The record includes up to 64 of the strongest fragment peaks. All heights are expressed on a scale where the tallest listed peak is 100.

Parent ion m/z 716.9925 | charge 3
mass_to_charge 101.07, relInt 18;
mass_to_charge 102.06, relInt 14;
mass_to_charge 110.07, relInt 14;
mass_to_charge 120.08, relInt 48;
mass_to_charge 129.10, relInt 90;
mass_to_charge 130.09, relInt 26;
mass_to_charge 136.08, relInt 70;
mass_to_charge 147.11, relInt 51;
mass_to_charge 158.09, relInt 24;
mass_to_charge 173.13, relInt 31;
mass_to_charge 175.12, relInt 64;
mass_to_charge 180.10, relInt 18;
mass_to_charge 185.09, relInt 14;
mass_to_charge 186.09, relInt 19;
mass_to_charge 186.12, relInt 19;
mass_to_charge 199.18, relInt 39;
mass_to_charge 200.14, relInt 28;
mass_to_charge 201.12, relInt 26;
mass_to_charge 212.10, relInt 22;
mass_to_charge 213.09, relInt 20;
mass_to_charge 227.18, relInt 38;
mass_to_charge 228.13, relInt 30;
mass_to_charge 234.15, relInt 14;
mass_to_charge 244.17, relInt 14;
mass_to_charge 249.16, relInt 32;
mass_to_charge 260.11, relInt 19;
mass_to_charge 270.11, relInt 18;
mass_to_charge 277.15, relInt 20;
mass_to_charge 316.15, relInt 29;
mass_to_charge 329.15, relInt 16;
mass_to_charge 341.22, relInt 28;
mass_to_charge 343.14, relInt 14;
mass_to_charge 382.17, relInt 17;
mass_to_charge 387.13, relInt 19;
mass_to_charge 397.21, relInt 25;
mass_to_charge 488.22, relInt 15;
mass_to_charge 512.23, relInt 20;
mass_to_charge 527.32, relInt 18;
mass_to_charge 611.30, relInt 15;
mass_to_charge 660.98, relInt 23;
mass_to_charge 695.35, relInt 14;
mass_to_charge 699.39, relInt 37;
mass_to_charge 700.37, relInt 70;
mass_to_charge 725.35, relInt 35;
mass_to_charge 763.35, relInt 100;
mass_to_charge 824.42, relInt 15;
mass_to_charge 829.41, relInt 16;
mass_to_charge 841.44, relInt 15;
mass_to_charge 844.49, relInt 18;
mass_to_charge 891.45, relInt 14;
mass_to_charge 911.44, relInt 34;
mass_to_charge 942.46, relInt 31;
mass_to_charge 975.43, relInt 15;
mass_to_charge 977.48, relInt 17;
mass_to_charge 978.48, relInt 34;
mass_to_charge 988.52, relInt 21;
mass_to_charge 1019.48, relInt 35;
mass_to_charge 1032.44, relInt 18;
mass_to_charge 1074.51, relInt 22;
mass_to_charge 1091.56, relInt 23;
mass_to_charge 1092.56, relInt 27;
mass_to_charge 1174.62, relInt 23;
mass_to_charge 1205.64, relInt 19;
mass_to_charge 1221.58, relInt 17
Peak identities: -
Match: unknown

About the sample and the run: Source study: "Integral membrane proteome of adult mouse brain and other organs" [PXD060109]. In terms of species, the sample is from Mus musculus. Sample conditions: genotype: wild type; material: skeletal muscle; extract: integral membrane fraction (carbonate-extracted); time: adult. Proteolysis: trypsin.